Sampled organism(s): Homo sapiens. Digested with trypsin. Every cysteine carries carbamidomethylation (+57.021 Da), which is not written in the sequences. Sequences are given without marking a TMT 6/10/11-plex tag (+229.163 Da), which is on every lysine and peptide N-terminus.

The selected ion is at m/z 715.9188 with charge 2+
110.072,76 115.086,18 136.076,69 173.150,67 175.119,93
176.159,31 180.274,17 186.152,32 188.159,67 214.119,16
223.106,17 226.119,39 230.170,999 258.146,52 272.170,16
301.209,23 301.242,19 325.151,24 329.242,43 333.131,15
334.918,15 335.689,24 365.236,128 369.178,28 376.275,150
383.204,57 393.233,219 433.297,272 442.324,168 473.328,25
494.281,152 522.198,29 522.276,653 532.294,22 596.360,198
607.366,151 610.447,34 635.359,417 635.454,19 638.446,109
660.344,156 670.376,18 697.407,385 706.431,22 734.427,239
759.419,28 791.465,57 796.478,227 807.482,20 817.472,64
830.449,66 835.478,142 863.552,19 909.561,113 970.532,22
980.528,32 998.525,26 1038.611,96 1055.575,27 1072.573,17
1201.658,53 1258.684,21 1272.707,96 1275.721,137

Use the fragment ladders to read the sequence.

The uncharged mass of the precursor at m/z 715.9188 (2+) is 1429.823 Da.

Start at 19.018 (water plus a proton) and follow the y series from the C-terminus:
y1 376.275: +357.257 = K(+229.16)
y2 433.297: +57.022 = G
y3 596.360: +163.063 = Y
y4 697.407: +101.047 = T
y5 796.478: +99.071 = V
y6 909.561: +113.083 = L/I
y7 1038.611: +129.050 = E
Step from the final y ion to the whole peptide (MH+): 392.22 = Y with the terminal +229.16

b series, read from the N-terminus, beginning at a proton (1.007):
b1 393.233: +392.226 = Y with the terminal +229.16
b2 522.276: +129.043 = E
b3 635.359: +113.083 = L/I
b4 734.427: +99.068 = V
b5 835.478: +101.051 = T
Difference between MH+ less water and the last b ion: 577.34 = a gap (residues unknown)

The peptide that matches is YEIVTYGK, with a calculated mass of 1429.822 Da. Caveat: nothing in these steps tells L from I.

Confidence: 0.99
Explained peaks: 136.076 immonium Y; 230.170 tag ion; 365.236 a1; 376.275 y1; 393.233 b1; 433.297 y2; 494.281 a2; 522.276 b2; 596.360 y3; 607.366 a3; 635.359 b3; 697.407 y4; 706.431 a4; 734.427 b4; 796.478 y5; 807.482 a5; 817.472 b5-H2O; 835.478 b5; 909.561 y6; 980.528 b6-H2O; 1038.611 y7